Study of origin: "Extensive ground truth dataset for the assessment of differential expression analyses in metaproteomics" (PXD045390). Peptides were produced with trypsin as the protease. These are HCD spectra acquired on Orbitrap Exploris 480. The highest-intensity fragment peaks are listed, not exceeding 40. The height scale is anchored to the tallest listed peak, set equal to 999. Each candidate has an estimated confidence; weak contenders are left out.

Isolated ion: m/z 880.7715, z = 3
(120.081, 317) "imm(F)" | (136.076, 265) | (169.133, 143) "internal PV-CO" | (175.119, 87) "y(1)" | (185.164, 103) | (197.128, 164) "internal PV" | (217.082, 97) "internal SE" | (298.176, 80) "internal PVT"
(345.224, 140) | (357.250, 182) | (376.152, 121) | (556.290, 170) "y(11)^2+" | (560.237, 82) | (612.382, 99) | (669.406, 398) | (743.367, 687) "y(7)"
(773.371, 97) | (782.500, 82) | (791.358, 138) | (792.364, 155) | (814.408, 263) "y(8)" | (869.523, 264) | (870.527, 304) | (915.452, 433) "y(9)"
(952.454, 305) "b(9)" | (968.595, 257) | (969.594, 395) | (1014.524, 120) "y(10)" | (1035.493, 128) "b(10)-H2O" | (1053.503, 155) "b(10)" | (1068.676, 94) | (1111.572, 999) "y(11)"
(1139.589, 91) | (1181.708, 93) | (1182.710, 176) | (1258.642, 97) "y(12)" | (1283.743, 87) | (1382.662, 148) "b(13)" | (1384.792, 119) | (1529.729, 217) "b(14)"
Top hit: VAEMHDLGVTISEFPVTAPAAEEAR - very likely
PTMs: none
Formula: C115H182N30O39S
Theoretical neutral mass: 2639.2901 Da
Residues the ladder does not order: V1-V9, I11-E13, P19-A24
Likely also present: DIM[Oxidation]TTNVVSIGPAVGIR, charge 2, m/z 879.97; its peaks: y(3) at 345.224; b(3) at 376.152; y(6) at 612.382; y(7) at 669.406; b(7) at 791.358; y(9) at 869.523; y(10) at 968.595